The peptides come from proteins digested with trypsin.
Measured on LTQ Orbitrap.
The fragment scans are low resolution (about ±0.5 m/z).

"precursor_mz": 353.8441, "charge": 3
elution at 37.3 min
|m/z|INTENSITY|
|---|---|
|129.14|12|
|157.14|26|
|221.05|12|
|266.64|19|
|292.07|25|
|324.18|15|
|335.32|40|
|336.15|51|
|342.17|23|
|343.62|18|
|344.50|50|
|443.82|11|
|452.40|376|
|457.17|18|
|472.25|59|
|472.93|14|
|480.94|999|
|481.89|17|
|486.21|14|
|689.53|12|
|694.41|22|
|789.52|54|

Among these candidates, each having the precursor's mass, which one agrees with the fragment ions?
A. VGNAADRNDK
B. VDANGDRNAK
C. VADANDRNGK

A.

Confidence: 99%
Peak labels:
157.14,b2
342.17,b4
452.40,y8++
480.94,y9++
789.52,y7